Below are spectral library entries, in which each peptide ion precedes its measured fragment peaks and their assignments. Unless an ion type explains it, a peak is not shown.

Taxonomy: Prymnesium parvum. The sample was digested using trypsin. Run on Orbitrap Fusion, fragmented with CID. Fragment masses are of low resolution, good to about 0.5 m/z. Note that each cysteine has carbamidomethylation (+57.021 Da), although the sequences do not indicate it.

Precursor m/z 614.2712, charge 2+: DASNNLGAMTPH
m/z 975.46, Int. 10.3 = b10
m/z 958.38, Int. 6.8 = b10-NH3
m/z 874.33, Int. 29.3 = b9
m/z 857.38, Int. 24.6 = b9-NH3
m/z 856.36, Int. 9.4 = b9-H2O
m/z 840.49, Int. 15.0 = y8
m/z 726.35, Int. 19.0 = y7
m/z 672.18, Int. 5.9 = b7
m/z 605.42, Int. 100.0 = precursor-H2O 2+
m/z 598.28, Int. 20.7 = b6-NH3
m/z 595.28, Int. 13.3 = y6-H2O
m/z 556.29, Int. 20.8 = y5
m/z 521.29, Int. 17.4 = y10 2+
m/z 502.26, Int. 8.4 = b5
m/z 485.20, Int. 21.8 = y4 or b5-NH3
m/z 354.20, Int. 60.2 = y3
m/z 253.17, Int. 27.9 = y2
m/z 235.15, Int. 10.3 = y2-H2O
Probability: 0.99

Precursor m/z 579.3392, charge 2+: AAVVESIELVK
m/z 1015.64, Int. 23.4 = y9
m/z 1011.67, Int. 68.9 = b10
m/z 916.59, Int. 91.7 = y8
m/z 912.61, Int. 12.5 = b9
m/z 898.48, Int. 4.1 = y8-H2O
m/z 894.59, Int. 4.9 = b9-H2O
m/z 817.57, Int. 100.0 = y7
m/z 799.39, Int. 12.1 = b8
m/z 771.51, Int. 4.0 = a8
m/z 688.45, Int. 53.1 = y6
m/z 670.39, Int. 8.7 = b7
m/z 652.40, Int. 8.6 = b7-H2O
m/z 601.39, Int. 17.2 = y5
m/z 570.33, Int. 34.8 = precursor-H2O 2+
m/z 557.27, Int. 12.3 = b6
m/z 508.24, Int. 48.9 = y9 2+
m/z 488.25, Int. 30.9 = y4
m/z 470.27, Int. 26.8 = b5
m/z 442.26, Int. 6.2 = a5
m/z 359.32, Int. 15.6 = y3
m/z 341.23, Int. 28.0 = b4
m/z 313.25, Int. 14.5 = a4
m/z 292.17, Int. 14.1 = y5-H2O 2+
m/z 246.19, Int. 11.3 = y2
m/z 242.22, Int. 36.8 = b3
Probability: 0.99